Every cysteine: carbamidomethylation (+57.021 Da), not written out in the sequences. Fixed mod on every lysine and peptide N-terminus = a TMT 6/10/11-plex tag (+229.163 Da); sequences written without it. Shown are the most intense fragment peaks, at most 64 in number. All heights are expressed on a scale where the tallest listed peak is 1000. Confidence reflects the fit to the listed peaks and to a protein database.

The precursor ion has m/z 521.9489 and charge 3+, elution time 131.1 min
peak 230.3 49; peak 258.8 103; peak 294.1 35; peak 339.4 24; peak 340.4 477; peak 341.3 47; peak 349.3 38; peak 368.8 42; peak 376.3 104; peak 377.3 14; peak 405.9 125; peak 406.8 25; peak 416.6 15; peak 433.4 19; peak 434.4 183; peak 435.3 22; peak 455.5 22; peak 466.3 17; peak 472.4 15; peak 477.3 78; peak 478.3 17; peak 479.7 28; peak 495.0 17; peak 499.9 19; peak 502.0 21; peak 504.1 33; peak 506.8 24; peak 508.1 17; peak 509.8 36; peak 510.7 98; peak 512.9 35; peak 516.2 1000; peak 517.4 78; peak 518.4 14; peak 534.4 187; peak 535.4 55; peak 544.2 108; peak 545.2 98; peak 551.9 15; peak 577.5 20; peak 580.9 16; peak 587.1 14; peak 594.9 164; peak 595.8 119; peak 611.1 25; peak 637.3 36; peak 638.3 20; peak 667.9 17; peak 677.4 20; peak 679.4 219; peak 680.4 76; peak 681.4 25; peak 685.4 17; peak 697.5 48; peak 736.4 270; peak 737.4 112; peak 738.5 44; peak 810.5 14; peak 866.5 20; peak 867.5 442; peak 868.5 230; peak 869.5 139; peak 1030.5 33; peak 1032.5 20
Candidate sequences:
- FMEVMYGTK (0.99)
Calculated monoisotopic mass: 1562.8243 Da | Intensity explained: 50% | Cleavages seen: 6 of 8 | Organism: Homo sapiens | Measured neutral mass: 1562.825 Da | Residues whose order the peaks leave open: F1-E3
Ions assigned: 340.4 [y4-H2O^2]; 368.8 [b4^2]; 376.3 [y1]; 405.9 [y5-H2O^2]; 434.4 [b5^2]; 477.3 [y2]; 478.3 [y2 M+1]; 506.8 [b6-H2O^2]; 534.4 [y3]; 544.2 [b7^2]; 637.3 [b3]; 638.3 [b3 M+1]; 679.4 [y4-H2O]; 697.5 [y4]; 736.4 [b4]; 737.4 [b4 M+1]; 867.5 [b5]; 868.5 [b5 M+1]; 1030.5 [b6]

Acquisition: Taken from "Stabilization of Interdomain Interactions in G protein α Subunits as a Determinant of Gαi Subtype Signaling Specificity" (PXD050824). Organism: Homo sapiens. Proteolysis was carried out with trypsin. Spectra were acquired by CID fragmentation; the instrument was Orbitrap Fusion. Fragment tolerance: 0.5 m/z.